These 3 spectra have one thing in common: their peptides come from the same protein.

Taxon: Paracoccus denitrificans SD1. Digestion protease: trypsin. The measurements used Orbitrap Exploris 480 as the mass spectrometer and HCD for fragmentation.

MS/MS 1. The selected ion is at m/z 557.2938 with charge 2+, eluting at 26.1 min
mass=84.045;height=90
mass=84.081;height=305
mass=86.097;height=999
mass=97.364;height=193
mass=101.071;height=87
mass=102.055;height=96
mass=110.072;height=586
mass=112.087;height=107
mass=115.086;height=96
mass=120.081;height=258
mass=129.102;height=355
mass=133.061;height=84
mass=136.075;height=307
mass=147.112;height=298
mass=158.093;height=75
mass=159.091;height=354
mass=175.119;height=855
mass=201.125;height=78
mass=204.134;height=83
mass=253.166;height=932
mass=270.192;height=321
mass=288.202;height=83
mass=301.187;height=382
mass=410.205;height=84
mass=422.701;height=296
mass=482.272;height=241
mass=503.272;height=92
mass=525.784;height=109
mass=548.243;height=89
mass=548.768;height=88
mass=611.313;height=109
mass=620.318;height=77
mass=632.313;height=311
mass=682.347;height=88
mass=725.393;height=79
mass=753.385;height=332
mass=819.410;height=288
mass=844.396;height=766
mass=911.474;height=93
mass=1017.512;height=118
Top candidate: IRPDEAAWR [very strong, 99%]
Marked peaks: 175.119 [y1], 503.272 [y4], 632.313 [y5], 844.396 [y7], 422.701 [y7++], 270.192 [b2], 482.272 [b4], 611.313 [b5], 682.347 [b6], 753.385 [b7], 158.093 [y1-NH3], 253.166 [b2-NH3], 725.393 [a7], 84.045 [Imm-E-H2O], 86.097 [Imm-L/I], 102.055 [Imm-E], 112.087 [Imm-R-NH3], 159.091 [Imm-W]

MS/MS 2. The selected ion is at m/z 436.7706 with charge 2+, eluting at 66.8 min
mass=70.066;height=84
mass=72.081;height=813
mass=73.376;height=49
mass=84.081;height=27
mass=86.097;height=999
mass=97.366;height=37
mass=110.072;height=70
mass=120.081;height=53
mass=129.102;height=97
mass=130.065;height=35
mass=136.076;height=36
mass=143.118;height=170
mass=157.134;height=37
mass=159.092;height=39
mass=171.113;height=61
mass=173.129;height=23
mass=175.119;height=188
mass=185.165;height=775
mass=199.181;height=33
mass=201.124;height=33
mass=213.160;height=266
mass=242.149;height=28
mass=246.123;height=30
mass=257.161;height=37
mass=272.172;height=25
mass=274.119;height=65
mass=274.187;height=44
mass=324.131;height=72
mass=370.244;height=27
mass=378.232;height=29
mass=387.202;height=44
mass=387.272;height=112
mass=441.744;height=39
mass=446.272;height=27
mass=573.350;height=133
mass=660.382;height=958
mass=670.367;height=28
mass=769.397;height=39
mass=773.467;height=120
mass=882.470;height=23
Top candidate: VLSWLVR [very strong, 99%]
Marked peaks: 175.119 [y1], 274.187 [y2], 387.272 [y3], 573.350 [y4], 660.382 [y5], 773.467 [y6], 213.160 [b2], 257.161 [y2-NH3], 370.244 [y3-NH3], 378.232 [y6-H2O++], 185.165 [a2], 173.129 [int LS-CO], 201.124 [int LS], 246.123 [int SW-CO], 274.119 [int SW], 387.202 [int LSW], 72.081 [Imm-V], 86.097 [Imm-L/I], 159.092 [Imm-W]

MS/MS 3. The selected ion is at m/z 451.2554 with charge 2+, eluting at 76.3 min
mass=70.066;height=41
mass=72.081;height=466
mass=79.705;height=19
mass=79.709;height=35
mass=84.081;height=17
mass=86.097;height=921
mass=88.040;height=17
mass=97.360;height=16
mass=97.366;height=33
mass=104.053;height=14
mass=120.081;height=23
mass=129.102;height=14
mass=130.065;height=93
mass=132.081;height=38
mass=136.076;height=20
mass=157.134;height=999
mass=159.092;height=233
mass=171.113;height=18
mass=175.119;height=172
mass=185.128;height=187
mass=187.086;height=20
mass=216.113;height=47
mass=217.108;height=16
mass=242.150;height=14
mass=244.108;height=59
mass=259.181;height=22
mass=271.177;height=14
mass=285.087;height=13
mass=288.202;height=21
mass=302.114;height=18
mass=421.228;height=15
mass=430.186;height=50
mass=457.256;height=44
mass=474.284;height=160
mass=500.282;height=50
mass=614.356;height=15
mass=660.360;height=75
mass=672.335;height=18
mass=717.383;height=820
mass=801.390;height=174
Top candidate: AIGWWLR [very strong, 99%]
Marked peaks: 175.119 [y1], 288.202 [y2], 474.284 [y3], 660.360 [y4], 717.383 [y5], 185.128 [b2], 242.150 [b3], 271.177 [y2-NH3], 457.256 [y3-NH3], 157.134 [a2], 171.113 [int IG], 216.113 [int GW-CO], 244.108 [int GW], 430.186 [int GWW], 86.097 [Imm-L/I], 159.092 [Imm-W]

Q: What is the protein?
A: DNA alkylation repair protein (Pden_2256, A1B4A4).

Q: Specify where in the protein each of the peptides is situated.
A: IRPDEAAWR (81-89), VLSWLVR (164-170), AIGWWLR (182-188).

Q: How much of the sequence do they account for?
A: Of the 234 residues in the protein, the peptides cover 23, or 10%.